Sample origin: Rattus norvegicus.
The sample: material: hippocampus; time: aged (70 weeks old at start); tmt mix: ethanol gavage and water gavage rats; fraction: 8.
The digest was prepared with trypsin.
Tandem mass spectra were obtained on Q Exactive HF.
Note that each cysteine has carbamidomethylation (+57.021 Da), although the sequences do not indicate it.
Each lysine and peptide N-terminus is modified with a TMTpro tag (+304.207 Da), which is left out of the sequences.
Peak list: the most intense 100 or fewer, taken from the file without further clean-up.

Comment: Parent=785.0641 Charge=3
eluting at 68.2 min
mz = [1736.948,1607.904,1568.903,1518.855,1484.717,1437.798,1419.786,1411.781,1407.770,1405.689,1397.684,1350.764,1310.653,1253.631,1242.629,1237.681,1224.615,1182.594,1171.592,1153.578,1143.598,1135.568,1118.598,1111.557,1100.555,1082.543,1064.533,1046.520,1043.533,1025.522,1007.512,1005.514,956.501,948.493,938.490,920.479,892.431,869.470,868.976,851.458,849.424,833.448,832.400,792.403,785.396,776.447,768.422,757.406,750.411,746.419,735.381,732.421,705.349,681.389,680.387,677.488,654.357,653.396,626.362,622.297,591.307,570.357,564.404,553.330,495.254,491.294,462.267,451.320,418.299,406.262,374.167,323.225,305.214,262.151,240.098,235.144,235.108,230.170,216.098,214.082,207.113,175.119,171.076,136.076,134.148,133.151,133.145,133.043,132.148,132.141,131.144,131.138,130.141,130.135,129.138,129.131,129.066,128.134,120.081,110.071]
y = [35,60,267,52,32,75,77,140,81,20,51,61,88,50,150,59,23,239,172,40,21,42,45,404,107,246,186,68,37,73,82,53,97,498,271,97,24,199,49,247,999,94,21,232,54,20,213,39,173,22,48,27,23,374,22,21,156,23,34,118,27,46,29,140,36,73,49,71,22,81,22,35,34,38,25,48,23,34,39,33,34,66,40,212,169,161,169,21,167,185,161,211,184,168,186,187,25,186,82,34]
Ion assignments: 175.119 y1 +R, 262.151 y2 +S, 462.267 y4 +SL, 622.297 y5 +C, 735.381 y6 +I, 792.403 y7 +G, 849.424 y8 +G, 948.493 y9 +V, 1111.557 y10 +Y, 1182.594 y11 +A, 1253.631 y12 +A, 1310.653 y13 +G, 1397.684 y14 +S, 1484.717 y15 +S, 406.262 b1 +T, 553.330 b2 +F, 681.389 b3 +Q, 768.422 b4 +S, 869.470 b5 +T, 956.501 b6 +S, 1043.533 b7 +S, 1100.555 b8 +G, 1171.592 b9 +A, 1242.629 b10 +A, 1405.689 b11 +Y, 832.400 y8-NH3, 750.411 b4-H2O, 851.458 b5-H2O, 938.490 b6-H2O, 1025.522 b7-H2O, 1082.543 b8-H2O, 1153.578 b9-H2O, 1224.615 b10-H2O, 653.396 a3, 1143.598 a9, 129.066 int(GA), 207.113 int(AY-CO), 216.098 int(QS), 235.108 int(AY), 120.081 Imm-F, 133.043 Imm-C(cam), 136.076 Imm-Y, 305.214 intact tag, 128.134 reporter ion, 129.131 reporter ion, 129.138 reporter ion, 130.135 reporter ion, 130.141 reporter ion, 131.138 reporter ion, 131.144 reporter ion, 132.141 reporter ion, 132.148 reporter ion, 133.145 reporter ion, 133.151 reporter ion, 134.148 reporter ion
Best hit: TFQSTSSGAAYVGGICSLSR, confident, 99%
Formula: C94[13C]7H162N26[15N]2O34S; Calculated mass: 2352.1705 Da; Precursor mass error: +0.0 ppm; Bond coverage: 18 of 19; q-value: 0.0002; Neutral mass: 2352.170 Da; Residues whose order the peaks leave open: S17-L18